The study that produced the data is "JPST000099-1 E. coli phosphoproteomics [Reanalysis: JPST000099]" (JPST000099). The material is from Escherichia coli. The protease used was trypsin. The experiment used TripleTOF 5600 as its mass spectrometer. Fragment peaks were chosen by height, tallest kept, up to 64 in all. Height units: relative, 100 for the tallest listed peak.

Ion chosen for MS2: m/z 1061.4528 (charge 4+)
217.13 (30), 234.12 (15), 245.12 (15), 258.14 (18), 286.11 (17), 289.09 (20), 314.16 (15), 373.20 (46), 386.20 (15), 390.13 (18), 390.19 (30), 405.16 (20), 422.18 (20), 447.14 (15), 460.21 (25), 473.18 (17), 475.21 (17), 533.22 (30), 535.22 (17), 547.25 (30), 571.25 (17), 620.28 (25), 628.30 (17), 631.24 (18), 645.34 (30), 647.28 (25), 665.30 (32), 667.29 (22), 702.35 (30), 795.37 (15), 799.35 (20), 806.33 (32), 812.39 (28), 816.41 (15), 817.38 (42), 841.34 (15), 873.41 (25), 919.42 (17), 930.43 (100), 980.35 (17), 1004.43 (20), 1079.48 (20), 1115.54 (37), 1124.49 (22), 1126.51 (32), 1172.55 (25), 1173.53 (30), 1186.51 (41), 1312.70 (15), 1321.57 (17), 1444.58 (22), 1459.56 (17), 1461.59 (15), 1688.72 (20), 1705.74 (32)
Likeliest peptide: NFQQFFGDDSPFC[+57.0215]QEGSPFQSSPFC[+57.0215]QGGQGGNGGGQQQK as its M+1 isotope [less likely, 20%]; else NFQQFFGDDSPFC[+57.0215]QEGSPFQSSPFC[+57.0215]Q[+0.9840]GGQGGNGGGQQQK [less likely, 15%]; else NFQQFFGDDSPFC[+57.0215]QEGSPFQSSPFC[+57.0215]QGGQ[+0.9840]GGNGGGQQQK [less likely, 15%]
Observed mass: 4241.782 Da (M+1 peak)
Ions assigned (first sequence):
ion	m/z
y2-NH3+	258.14
y3-NH3+	386.20
internal PFC[+57.0215]	405.16
internal PFC[+57.0215]Q	533.22
internal PFQSS	547.25
y6-NH3+	628.30
b5-H2O+	647.28
b5+	665.30
y7+	702.35
y8-NH3+	799.35
y9+	873.41
y10+	930.43
y12+	1115.54
y13+	1172.55